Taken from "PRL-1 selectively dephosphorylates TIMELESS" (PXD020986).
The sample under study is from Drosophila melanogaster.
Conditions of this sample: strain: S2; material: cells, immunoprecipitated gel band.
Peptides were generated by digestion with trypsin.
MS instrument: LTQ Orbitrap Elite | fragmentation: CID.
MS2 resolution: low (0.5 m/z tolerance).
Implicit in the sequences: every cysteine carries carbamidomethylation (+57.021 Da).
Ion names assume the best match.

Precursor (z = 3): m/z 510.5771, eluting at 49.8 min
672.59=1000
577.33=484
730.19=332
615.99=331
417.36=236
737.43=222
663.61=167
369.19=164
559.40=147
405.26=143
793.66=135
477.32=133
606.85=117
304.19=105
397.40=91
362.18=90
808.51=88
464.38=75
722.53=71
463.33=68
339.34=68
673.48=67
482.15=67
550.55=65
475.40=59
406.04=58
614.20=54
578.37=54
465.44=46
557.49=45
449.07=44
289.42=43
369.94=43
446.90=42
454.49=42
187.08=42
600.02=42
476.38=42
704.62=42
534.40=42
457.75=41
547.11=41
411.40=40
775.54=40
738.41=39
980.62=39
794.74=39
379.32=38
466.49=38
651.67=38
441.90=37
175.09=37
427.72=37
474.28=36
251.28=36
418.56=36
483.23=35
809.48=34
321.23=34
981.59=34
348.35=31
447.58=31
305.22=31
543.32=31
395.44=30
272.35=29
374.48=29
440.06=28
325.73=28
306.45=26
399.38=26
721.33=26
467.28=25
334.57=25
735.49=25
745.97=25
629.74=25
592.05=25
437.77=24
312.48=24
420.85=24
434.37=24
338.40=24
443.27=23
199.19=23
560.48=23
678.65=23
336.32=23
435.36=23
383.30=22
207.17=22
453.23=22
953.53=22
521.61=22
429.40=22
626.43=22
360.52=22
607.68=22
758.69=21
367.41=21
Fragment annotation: y2+ = 304.19, b7++ = 362.18, y5++ = 369.19, b8++ = 397.40, y3+ = 417.36, y3+ iso1 = 418.56, b9++ = 477.32, y9++ or y4-H2O+ = 559.40, y4+ = 577.33, y4+ iso1 = 578.37, y10-H2O++ = 606.85, y10++ = 615.99, y11-H2O++ = 663.61, y11++ = 672.59, b7+ = 722.53, y12++ = 730.19, y5+ = 737.43, y5+ iso1 = 738.41, b8+ = 793.66, b8+ iso1 = 794.74, y6+ = 808.51, y6+ iso1 = 809.48, b9+ = 953.53, y8+ = 980.62
Proposed peptide: ADLLHTAACCLER
Estimated probability: 0.99
Modifications: only the fixed ones
Molecular formula: C62H104N20O21S2
Theoretical neutral mass: 1528.7126 Da
Share of listed intensity explained: 60%
Backbone bonds with an ion: 9 of 12
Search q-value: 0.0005
Source protein: U5 small nuclear ribonucleoprotein 200 kDa helicase (Brr2, Q9VUV9)
Position in protein: 954-966
Species: Drosophila melanogaster
Observed mass: 1528.709 Da